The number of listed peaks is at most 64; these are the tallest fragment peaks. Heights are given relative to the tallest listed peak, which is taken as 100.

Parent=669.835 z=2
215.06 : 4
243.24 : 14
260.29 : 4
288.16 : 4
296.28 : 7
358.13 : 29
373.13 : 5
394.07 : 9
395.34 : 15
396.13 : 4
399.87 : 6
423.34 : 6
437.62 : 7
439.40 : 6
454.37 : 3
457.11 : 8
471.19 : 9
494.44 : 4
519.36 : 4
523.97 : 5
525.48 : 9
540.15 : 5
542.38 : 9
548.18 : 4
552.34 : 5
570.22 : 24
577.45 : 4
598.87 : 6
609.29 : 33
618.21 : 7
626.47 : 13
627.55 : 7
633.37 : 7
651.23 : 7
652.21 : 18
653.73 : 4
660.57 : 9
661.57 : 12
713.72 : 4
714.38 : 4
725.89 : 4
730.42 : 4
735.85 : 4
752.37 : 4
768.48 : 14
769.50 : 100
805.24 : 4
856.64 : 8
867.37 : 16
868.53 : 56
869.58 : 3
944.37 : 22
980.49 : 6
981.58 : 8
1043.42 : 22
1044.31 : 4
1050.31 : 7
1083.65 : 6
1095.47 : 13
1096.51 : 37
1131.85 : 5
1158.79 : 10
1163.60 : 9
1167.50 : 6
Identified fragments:
- 395.34: y3 +VDR(+6.02)
- 494.44: y4 +V
- 609.29: y5 +D
- 769.50: y6 +C(+57.02)
- 868.53: y7 +V
- 981.58: y8 +L
- 1096.51: y9 +D
- 243.24: b2 +LE
- 358.13: b3 +D
- 471.19: b4 +L
- 570.22: b5 +V
- 730.42: b6 +C(+57.02)
- 944.37: b8 +DV
- 1043.42: b9 +V
- 752.37: y6-NH3
- 552.34: b5-H2O
- 215.06: a2
- 542.38: a5
- 660.57: precursor-H2O^2+
- 869.58: y7 13C
- 1044.31: b9 13C
Best hit: LEDLVC(+57.02)DVVDR(+6.02) (0.99)
Molecular formula: C49[13C]6H93N15O21S
Monoisotopic mass: 1337.6592 Da
Bond coverage: 8 of 10
Protein: Asparagine--tRNA ligase, cytoplasmic (Nars1, Q8BP47)
Neutral mass: 1337.655 Da
Order taken from the database: L1-E2, D10-R11

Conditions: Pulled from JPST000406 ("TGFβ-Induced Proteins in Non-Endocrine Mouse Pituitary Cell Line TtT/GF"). The biological source of the sample is Mus musculus. Sample conditions: strain: TtT/GF; material: cultured cells; silac mix: vehicle (light) and TGFβ (heavy); fraction: fraction 1. Cleavage enzyme: trypsin. Instrument of acquisition: LTQ Orbitrap. MS2 resolution: low (0.5 m/z tolerance).